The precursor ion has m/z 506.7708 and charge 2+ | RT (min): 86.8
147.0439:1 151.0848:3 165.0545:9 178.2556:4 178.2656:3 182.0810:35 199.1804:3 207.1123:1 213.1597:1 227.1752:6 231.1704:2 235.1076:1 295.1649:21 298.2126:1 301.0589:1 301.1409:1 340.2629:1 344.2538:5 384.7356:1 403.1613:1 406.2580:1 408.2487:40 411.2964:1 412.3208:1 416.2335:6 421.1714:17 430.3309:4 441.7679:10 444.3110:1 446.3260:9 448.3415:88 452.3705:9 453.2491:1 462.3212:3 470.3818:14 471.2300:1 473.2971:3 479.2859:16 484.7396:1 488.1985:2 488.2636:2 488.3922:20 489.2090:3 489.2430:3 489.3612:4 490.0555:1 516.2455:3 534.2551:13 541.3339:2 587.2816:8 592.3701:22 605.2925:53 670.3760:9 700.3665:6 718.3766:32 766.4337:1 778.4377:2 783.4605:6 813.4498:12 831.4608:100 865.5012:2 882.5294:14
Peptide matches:
1. SFGELALIY: 0.99
PTMs: none; Formula: C49H73N9O14; Monoisotopic mass: 1011.5277 Da; Precursor error: -0.6 ppm; Matched intensity: 61%; Cleavages seen: 6 of 8; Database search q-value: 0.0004; Order taken from the database: S1-F2, G3-E4
Matched peaks:
y1	182.0810
int(LI-CO)	199.1804
a2	207.1123
int(LI)	227.1752
b2	235.1076
y2	295.1649
int(LAL)	298.2126
b4-H2O	403.1613
y3	408.2487
int(LALI)	411.2964
b4	421.1714
y4	479.2859
b5-H2O	516.2455
b5	534.2551
b6-H2O	587.2816
y5	592.3701
b6	605.2925
b7-H2O	700.3665
b7	718.3766
y7	778.4377
b8-H2O	813.4498
b8	831.4608

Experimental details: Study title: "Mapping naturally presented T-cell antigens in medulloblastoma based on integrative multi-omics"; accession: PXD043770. Species: Homo sapiens. Sample conditions: material: brain tumor tissue; clinical group: medulloblastoma; extract: HLA class I immunoprecipitation (W6/32). The analysis was done without digesting the sample with a protease. The spectra come from Orbitrap Fusion Lumos, and fragmentation was by CID.